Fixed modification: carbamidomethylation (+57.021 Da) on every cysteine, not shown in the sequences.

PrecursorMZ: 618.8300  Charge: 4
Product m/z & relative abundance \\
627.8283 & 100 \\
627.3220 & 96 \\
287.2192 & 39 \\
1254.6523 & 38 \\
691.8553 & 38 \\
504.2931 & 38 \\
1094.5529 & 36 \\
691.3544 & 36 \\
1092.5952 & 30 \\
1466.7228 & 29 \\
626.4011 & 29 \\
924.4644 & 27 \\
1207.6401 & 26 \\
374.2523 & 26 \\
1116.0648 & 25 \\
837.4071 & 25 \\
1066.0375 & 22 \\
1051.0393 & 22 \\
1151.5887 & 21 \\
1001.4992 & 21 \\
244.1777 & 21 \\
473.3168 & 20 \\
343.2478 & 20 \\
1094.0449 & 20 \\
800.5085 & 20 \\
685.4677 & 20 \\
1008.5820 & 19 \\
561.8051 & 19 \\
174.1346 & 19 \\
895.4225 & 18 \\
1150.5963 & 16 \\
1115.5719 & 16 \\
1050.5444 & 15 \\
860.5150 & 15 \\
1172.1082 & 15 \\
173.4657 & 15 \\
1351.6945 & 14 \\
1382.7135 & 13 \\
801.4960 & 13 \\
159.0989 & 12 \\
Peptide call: RLSVLVDEYQMDFHPSPVVLK (prob. 99%)
Chemical formula: C113H178N28O32S
Monoisotopic mass: 2471.2883 Da
Mass error: +1.1 ppm
Intensity explained: 88%
Backbone bonds with an ion: 15 of 20
Source protein: Mitofusin-2 (Mfn2, Q80U63)
Assigned peaks: 244.1777 z_2 +LK, 343.2478 z_3 +V, 626.4011 z_6 +SPV, 860.5150 z_8 +HP, 504.2931 z_9++ +F, 561.8051 z_10++ +D, 627.3220 z_11++ +M, 691.3544 z_12++ +Q, 837.4071 z_14++ +EY, 1050.5444 z_18++, 1094.0449 z_19++ +S, 1150.5963 z_20++ +L, 174.1346 c_1 +R, 287.2192 c_2 +L, 374.2523 c_3 +S, 473.3168 c_4 +V, 685.4677 c_6 +LV, 800.5085 c_7 +D, 1092.5952 c_9 +EY, 1351.6945 c_11 +QM, 1466.7228 c_12 +D, 924.4644 c_15++ +FHP, 1066.0375 c_18++ +SPV, 1115.5719 c_19++ +V, 1172.1082 c_20++ +L, 1008.5820 z_9+H, 1254.6523 z_11+H, 1382.7135 z_12+H, 627.8283 z_11++ isotope, 691.8553 z_12++ isotope, 1051.0393 z_18++ isotope, 1094.5529 z_19++ isotope, 1116.0648 c_19++ isotope

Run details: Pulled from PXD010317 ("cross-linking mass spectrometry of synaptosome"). Sampled organism(s): Mus musculus. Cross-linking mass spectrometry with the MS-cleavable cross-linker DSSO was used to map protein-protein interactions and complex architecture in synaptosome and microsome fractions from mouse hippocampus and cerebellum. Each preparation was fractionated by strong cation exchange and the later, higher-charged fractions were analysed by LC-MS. Synaptosomes/microsomes isolated by sucrose-gradient centrifugation, cross-linked with 1 mM DSSO, reduced, alkylated, Lys-C/trypsin digested, SCX fractionated; C18 reversed-phase LC on Orbitrap with CID-MS2-MS3-ETD-MS2 acquisition. The sample: run type: fraction series; strain: C57BL/6; material: hippocampus; extract: synaptosome fraction; treatment: DSSO cross-linking; fraction: SCX fraction 18. Peptides were produced with trypsin as the protease. Tandem mass spectra were obtained on LTQ Orbitrap Elite by means of ETD fragmentation.